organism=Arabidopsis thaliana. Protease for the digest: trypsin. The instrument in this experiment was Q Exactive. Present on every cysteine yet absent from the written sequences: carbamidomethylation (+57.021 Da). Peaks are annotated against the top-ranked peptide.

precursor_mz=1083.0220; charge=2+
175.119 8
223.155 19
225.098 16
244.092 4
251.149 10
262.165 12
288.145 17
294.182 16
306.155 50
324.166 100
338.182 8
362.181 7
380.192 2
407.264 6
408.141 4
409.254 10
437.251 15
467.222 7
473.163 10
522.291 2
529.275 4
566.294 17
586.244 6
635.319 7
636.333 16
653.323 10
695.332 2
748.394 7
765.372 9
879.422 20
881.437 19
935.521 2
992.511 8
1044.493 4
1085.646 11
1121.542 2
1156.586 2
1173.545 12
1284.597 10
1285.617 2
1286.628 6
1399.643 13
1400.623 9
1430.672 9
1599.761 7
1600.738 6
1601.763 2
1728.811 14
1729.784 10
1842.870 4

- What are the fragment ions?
  y2 +FK (294.182); y3 +L (407.264); y4 +D (522.291); y5 +N (636.333); y6 +E (765.372); y7 +N (879.422); y8 +I (992.511); y9 +E (1121.542); y10 +Y (1284.597); y11 +D (1399.643); y13 +SL (1599.761); y14 +E (1728.811); b3 +VSH (324.166); b4 +I (437.251); b5 +E (566.294); b6 +S (653.323); b8 +LD (881.437); b9 +Y (1044.493); b10 +E (1173.545); b11 +I (1286.628); b3-H2O (306.155); b6-H2O (635.319); b7-H2O (748.394); a4 (409.254); int. HI-CO (223.155); int. SH (225.098); int. NE (244.092); int. HI (251.149); int. SHI (338.182); int. HIE-H2O (362.181); int. HIE (380.192); int. DYE (408.141); int. SHIE (467.222); int. NEND (473.163)

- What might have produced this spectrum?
  VSHIESLDYEINENDLFK (0.99)

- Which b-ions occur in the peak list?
  b3, b4, b5, b6, b8, b9, b10 and b11.